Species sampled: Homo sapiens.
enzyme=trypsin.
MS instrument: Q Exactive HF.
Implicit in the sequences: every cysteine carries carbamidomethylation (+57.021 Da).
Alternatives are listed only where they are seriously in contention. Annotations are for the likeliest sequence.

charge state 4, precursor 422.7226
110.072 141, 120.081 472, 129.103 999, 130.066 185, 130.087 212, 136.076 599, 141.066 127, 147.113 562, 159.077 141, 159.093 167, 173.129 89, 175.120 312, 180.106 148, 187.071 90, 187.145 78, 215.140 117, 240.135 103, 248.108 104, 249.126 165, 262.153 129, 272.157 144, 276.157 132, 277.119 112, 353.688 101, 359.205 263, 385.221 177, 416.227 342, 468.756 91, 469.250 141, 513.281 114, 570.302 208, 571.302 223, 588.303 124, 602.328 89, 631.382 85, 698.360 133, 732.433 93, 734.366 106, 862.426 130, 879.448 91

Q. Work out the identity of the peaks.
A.
y(1): 175.120
y(2): 262.153
y(3): 359.205
y(3)^2: 180.106
y(4): 416.227
y(5): 513.281
y(6): 570.302
y(7): 698.360
y(8)^3: 276.157
b(3): 385.221
b(4): 571.302
b(5): 734.366
b(6): 862.426
b(9)^2: 588.303
y(9)-18^2: 468.756
y(9)-17^2: 469.250
Imm-Y: 136.076
Imm-W: 159.093

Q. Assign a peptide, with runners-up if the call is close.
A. IRDWYQKQGPGPSR
Conf.: firm
Next best: none

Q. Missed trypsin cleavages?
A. The count is 2, after R2 and K7.

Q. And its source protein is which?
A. Keratin, type I cytoskeletal 19 (KRT19, P08727), residues 112 to 125.